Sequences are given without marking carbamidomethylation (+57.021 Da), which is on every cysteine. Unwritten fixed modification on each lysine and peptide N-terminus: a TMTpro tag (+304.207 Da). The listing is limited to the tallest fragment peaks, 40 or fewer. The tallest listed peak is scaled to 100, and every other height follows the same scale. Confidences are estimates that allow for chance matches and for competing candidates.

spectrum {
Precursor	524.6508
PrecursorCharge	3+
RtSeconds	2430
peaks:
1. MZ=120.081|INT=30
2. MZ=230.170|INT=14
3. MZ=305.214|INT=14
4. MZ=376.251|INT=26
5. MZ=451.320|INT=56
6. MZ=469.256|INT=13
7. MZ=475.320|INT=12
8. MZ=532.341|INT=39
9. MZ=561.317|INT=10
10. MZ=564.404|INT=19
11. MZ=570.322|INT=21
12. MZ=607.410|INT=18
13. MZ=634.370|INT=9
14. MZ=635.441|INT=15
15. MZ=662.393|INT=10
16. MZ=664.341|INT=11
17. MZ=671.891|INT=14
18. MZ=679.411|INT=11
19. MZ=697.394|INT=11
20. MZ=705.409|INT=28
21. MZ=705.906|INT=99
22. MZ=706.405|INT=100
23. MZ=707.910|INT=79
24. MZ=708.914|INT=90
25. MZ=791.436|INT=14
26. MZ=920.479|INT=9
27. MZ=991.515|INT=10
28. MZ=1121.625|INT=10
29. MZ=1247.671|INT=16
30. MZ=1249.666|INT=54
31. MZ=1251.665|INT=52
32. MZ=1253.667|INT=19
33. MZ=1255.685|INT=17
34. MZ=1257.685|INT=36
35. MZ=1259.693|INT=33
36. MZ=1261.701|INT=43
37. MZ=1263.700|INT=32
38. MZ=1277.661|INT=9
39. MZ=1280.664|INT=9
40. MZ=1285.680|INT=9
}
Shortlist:
#1 AFREEAIK: 0.99
Formula: C59[13C]14H120N14[15N]4O19 | Explained intensity: 21% | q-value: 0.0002 | Protein: X-ray repair cross-complementing protein 5 (XRCC5, P13010) | Position in protein: 641-648 | Residues whose order the peaks leave open: F2-E5
Explained peaks: [(120.08, "immonium F"), (305.21, "tag ion"), (376.25, "b1"), (451.32, "y1"), (469.26, "b5^2"), (561.32, "b7^2"), (564.40, "y2"), (635.44, "y3"), (662.39, "b3-NH3"), (791.44, "b4-NH3"), (920.48, "b5-NH3"), (991.52, "b6-NH3"), (1121.63, "b7")]

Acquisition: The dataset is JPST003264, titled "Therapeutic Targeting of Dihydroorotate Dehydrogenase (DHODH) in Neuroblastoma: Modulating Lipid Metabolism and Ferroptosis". The sample originates from Homo sapiens. Cells lysed in SDC/SLS phase-transfer buffer, reduced, alkylated, Lys-C/trypsin digested, TMTpro 18-plex labelled, pooled, high-pH reversed-phase fractionated into 8 fractions; nano-LC C18 50 min gradient, Orbitrap Fusion Lumos DDA HCD MS2. Proteins were cut into peptides with trypsin. Setup: Orbitrap Fusion Lumos, HCD.